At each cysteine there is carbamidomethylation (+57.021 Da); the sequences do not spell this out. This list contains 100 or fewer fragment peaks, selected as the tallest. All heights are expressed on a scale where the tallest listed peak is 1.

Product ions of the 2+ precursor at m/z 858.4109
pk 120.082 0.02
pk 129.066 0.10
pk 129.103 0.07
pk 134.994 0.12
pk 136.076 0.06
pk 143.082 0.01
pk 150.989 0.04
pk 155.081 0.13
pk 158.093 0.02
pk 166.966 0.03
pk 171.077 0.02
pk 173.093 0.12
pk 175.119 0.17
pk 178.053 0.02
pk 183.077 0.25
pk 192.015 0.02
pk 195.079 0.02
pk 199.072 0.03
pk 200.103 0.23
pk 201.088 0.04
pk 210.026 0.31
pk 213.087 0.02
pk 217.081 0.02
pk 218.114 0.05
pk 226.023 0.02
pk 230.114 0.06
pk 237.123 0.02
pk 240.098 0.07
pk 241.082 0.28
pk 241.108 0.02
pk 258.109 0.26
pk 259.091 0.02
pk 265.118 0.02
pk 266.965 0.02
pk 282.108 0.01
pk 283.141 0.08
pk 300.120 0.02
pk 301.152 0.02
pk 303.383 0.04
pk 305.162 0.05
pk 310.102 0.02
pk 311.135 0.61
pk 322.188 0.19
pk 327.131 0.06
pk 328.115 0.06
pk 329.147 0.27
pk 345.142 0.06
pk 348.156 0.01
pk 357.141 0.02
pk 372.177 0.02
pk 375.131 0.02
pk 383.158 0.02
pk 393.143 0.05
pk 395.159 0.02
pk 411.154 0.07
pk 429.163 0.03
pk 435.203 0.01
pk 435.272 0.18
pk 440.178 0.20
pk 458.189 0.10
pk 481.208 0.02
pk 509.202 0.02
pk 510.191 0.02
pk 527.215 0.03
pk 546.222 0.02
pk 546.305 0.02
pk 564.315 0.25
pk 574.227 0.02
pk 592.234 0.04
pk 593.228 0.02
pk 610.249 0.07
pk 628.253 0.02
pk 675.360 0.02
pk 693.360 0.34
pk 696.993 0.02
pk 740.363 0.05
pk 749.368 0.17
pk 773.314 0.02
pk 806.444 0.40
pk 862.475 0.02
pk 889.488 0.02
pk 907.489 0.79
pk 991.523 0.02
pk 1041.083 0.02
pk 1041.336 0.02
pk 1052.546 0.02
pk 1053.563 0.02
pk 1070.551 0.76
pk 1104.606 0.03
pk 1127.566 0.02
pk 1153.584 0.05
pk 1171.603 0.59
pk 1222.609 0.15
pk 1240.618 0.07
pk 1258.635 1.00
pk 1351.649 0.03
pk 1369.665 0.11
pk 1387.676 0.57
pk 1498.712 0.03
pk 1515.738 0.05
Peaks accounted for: 175.119 y1 +R, 322.188 y2 +F, 435.272 y3 +L, 564.315 y4 +E, 693.360 y5 +E, 806.444 y6 +L, 907.489 y7 +T, 1070.551 y8 +Y, 1171.603 y9 +T, 1258.635 y10 +S, 1387.676 y11 +E, 1515.738 y12 +Q, 201.088 b2 +EA, 329.147 b3 +Q, 458.189 b4 +E, 158.093 y1-NH3, 305.162 y2-NH3, 546.305 y4-H2O, 889.488 y7-H2O, 1052.546 y8-H2O, 1153.584 y9-H2O, 1240.618 y10-H2O, 1369.665 y11-H2O, 1498.712 y12-NH3, 749.368 y12-H2O²⁺, 183.077 b2-H2O, 311.135 b3-H2O, 440.178 b4-H2O, 527.215 b5-H2O, 628.253 b6-H2O, 173.093 a2, 301.152 a3, 199.072 internal ES-H2O, 200.103 internal AQ, 217.081 internal ES, 230.114 internal QE-CO, 237.123 internal TY-CO, 240.098 internal QE-H2O, 241.082 internal EE-H2O, 258.109 internal QE, 259.091 internal EE, 265.118 internal TY, 327.131 internal QES-H2O, 345.142 internal QES, 372.177 internal LEE, 120.082 imm. F, 136.076 imm. Y
Interpretation: EAQESTYTLEELFR (firm)
Modified residues: none; Monoisotopic mass: 1714.8050 Da; Explained intensity: 80%; Bonds covered: 12 of 13; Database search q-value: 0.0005; Order not shown by the fragments: E1-A2

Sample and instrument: For digestion, trypsin was used. The spectra come from Q Exactive HF, and fragmentation was by HCD.